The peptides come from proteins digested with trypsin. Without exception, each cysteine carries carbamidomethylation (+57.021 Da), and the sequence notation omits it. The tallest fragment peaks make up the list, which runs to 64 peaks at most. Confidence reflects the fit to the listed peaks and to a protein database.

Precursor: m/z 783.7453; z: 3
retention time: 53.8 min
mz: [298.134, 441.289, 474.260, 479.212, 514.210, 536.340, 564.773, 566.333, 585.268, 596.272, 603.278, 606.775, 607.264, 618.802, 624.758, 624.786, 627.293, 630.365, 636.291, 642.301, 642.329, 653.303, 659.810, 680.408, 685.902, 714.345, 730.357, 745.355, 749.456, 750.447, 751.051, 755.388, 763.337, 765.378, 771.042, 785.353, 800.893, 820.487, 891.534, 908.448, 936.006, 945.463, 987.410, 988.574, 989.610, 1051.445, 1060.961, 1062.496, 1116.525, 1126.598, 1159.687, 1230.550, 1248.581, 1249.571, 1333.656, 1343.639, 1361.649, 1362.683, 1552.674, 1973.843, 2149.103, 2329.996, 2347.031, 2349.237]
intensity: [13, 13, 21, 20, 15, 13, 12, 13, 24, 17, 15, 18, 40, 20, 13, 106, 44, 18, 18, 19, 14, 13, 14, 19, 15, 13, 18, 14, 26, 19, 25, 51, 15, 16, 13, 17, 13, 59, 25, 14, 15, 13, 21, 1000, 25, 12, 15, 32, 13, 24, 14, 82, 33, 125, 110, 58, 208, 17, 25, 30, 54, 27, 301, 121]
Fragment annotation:
536.340 → y4
749.456 → y6 +NV
820.487 → y7 +A
891.534 → y8 +A
988.574 → y9 +P
630.365 → y12 2+ +TGL
936.006 → y17 2+
2149.103 → y19 +DY
479.212 → b4
607.264 → b5 +Q
596.272 → b10 2+
1248.581 → b11 +G
624.786 → b11 2+
1361.649 → b12 +L
765.378 → b14 2+ +PA
800.893 → b15 2+ +A
298.134 → b3-H2O
1230.550 → b11-H2O
1343.639 → b12-H2O
1333.656 → a12
514.210 → PEETG internal
627.293 → PEETGL internal
Ranking:
1. VTDYQKPEETGLPAANVLIYK - near certain
Intensity explained: 61%; Backbone bonds with an ion: 11 of 20; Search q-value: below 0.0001; Order not shown by the fragments: V1-T2, D3-Y4, K6-E9, N16-V17, L18-K21